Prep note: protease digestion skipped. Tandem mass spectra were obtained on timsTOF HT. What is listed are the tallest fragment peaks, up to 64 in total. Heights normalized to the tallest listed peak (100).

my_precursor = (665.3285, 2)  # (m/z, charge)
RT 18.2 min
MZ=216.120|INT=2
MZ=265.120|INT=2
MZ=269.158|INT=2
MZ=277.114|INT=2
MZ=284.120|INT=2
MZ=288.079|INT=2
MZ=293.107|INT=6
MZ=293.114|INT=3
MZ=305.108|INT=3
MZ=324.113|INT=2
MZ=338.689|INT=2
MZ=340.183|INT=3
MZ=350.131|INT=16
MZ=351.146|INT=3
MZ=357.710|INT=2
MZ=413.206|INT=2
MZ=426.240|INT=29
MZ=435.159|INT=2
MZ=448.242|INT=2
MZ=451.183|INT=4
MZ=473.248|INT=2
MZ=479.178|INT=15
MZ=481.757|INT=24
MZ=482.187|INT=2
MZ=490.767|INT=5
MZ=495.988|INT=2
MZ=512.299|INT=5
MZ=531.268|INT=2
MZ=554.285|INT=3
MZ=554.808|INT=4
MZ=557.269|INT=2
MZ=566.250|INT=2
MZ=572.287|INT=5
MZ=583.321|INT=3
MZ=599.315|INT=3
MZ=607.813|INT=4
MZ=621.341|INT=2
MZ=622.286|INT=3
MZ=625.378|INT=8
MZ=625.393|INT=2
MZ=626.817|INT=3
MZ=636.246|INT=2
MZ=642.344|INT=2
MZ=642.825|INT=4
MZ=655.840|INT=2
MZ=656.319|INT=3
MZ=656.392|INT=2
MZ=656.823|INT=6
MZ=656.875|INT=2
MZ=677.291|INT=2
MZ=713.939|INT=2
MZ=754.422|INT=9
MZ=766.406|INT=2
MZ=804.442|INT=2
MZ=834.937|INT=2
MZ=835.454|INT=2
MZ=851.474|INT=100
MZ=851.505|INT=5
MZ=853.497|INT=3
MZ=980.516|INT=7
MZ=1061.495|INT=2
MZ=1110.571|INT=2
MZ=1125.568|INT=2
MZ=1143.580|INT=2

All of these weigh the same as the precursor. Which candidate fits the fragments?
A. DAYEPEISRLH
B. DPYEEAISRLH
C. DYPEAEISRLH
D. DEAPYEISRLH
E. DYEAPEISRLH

Which one? A, DAYEPEISRLH. Series b and y, matched ions: 14 for A, 5 for B, 6 for C, 6 for D and 9 for E.

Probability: 99%
Assigned peaks:
y7 851.47
y7^2 426.24
y8-H2O^2 481.76
b3 350.13
b4 479.18
y6 754.42
y5 625.38
y8 980.52
y4 512.30
y8^2 490.77
y9^2 572.29
a4 451.18
y10^2 607.81
PEISR internal 583.32
YE internal 293.11
prec-H2O^2 656.32
YE-CO internal 265.12
y2 269.16
b9 1061.50
y9 1143.58
y9-H2O 1125.57